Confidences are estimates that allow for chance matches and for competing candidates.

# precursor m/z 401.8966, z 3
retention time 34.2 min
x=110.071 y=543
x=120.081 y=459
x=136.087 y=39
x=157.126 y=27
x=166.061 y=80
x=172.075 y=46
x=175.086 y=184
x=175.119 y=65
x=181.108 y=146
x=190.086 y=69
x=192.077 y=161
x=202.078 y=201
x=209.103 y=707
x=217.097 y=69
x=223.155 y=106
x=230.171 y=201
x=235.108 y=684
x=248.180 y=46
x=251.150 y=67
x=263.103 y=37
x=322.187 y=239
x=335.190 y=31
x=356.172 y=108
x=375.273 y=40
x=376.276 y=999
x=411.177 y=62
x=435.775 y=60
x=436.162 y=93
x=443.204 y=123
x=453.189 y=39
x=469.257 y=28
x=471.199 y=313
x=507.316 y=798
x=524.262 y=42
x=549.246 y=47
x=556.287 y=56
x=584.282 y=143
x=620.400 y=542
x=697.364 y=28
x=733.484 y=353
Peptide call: DFAHILMK(+229.16) 95%
Modified residues: a TMT 6/10/11-plex tag on K8
Calculated monoisotopic mass: 1202.6685 Da
Error: -0.4 ppm
Explained intensity: 84%
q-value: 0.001
Assignments: 376.276 (y1) | 507.316 (y2) | 620.400 (y3) | 733.484 (y4) | 435.775 (y5^2) | 263.103 (b2) | 471.199 (b4) | 584.282 (b5) | 697.364 (b6) | 453.189 (b4-H2O) | 235.108 (a2) | 443.204 (a4) | 556.287 (a5) | 181.108 (int AH-CO) | 209.103 (int AH) | 223.155 (int HI-CO) | 251.150 (int HI) | 322.187 (int AHI) | 356.172 (int FAH) | 469.257 (int FAHI) | 110.071 (Imm-H) | 120.081 (Imm-F) | 230.171 (cleaved tag)

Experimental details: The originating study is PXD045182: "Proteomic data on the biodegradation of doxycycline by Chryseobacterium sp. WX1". Source species: Chryseobacterium sp. P567. Sample conditions: strain: WX1; material: cells; time: 24 h; medium: doxycycline degradation medium. The sample was digested using trypsin. Instrument and fragmentation method: Orbitrap Exploris 480, HCD.